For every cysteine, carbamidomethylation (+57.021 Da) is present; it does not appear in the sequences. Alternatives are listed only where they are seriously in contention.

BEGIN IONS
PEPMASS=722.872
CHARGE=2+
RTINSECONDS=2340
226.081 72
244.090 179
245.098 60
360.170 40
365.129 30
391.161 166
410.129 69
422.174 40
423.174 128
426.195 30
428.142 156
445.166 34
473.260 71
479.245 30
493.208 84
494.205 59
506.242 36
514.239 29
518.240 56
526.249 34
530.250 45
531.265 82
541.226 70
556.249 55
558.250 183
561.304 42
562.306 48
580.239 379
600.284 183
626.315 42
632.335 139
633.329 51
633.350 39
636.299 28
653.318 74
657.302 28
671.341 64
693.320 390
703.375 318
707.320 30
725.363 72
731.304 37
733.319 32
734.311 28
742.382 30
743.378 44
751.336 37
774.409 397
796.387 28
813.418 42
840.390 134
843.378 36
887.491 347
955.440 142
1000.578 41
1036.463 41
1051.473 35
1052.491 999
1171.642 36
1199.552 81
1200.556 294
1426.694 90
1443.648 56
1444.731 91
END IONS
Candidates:
#1 SGEGNLLAAAVEASR [99%]
PTMs: none; Monoisotopic mass: 1443.7318 Da; Explained intensity: 31%; Bonds covered: 7 of 14; Protein: Methylmalonyl-CoA mutase (bhbA, Q57CV1); Residues: 509-523; Organism: Brucella abortus; Residues whose order the peaks leave open: S1-E3, G4-N5, V11-R15
Interpreted peaks: 561.304 y5+, 632.335 y6+, 703.375 y7+, 774.409 y8+, 887.491 y9+, 1000.578 y10+, 1171.642 y12+, 445.166 b5+, 558.250 b6+, 671.341 b7+, 742.382 b8+, 813.418 b9+, 428.142 b5-NH3+, 541.226 b6-NH3+, 653.318 b7-H2O+, 796.387 b9-NH3+, 1444.731 precursor+

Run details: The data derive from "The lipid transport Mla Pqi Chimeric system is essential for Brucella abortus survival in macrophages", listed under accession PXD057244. In terms of species, the sample is from Brucella abortus. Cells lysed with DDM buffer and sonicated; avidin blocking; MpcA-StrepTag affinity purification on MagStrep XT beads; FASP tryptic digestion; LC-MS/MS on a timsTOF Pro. The peptides result from digestion with trypsin. Measurements were performed with timsTOF Pro as the instrument.